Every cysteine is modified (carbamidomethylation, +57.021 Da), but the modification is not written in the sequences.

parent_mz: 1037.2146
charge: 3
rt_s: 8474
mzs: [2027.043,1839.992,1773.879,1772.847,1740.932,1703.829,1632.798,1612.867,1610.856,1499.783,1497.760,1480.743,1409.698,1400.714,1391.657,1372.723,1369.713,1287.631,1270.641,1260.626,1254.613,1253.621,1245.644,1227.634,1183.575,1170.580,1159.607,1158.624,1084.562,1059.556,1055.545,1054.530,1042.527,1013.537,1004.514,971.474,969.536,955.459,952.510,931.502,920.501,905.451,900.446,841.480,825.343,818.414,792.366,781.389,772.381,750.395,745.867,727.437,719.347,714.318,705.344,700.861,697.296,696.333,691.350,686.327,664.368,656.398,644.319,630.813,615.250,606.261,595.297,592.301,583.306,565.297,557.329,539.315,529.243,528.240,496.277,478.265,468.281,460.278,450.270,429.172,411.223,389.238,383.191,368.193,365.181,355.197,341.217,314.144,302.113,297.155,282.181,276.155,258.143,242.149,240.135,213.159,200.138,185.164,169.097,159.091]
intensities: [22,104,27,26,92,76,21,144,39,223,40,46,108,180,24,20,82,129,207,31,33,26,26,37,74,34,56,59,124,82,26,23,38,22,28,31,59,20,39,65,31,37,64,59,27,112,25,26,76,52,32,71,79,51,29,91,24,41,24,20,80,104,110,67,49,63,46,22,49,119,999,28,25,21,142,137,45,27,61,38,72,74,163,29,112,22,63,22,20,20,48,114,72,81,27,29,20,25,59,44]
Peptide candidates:
1. (pyro)-QLGTISVPEHNQIVIQVWDQNAVPAIEK (prob. 99%)
Mods: cyclisation to pyroglutamate on the N-terminus
Formula: C140H221N37O43
Calculated monoisotopic mass: 3108.6244 Da
Protein's organism: Aquifex aeolicus
Neutral mass: 3108.622 Da
Stretches of unproven order: Q1-T4, V7-Q12, E27-K28
Ions assigned:
159.091 imm(W)
169.097 int(PA)
185.164 int(IV-CO)
213.159 int(IV)
242.149 int(QI)
258.143 y2-H2O
276.155 y2
282.181 int(PAI)
302.113 int(WD)
314.144 int(QNA)
341.217 int(QIV)
355.197 a4
365.181 b4-H2O
383.191 b4
389.238 y3
411.223 int(PAIE)
429.172 int(DQNA)
460.278 y4
468.281 a5
478.265 b5-H2O
496.277 b5
529.243 int(QVWD)
539.315 y5-H2O
557.329 y5
565.297 b6-H2O
583.306 b6
606.261 int(PEHNQ)
644.319 b12²⁺
656.398 y6
664.368 b7-H2O
700.861 b13²⁺
719.347 int(PEHNQI)
727.437 y7
750.395 b14²⁺
841.480 y8
920.501 b17²⁺
952.510 y9-NH3
969.536 y9
1013.537 b18²⁺
1084.562 y10
1227.634 b22²⁺
1253.621 y11-NH3
1270.641 y11
1287.631 b12
1369.713 y12
1372.723 a13
1400.714 b13
1480.743 y13-NH3
1497.760 y13
1499.783 b14
1610.856 y14
1612.867 b15
1740.932 b16
1839.992 b17

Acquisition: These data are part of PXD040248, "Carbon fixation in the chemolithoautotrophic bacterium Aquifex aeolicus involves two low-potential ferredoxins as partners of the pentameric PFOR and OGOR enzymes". Species: Aquifex aeolicus. enzyme=trypsin. Run on Q Exactive, fragmented with HCD.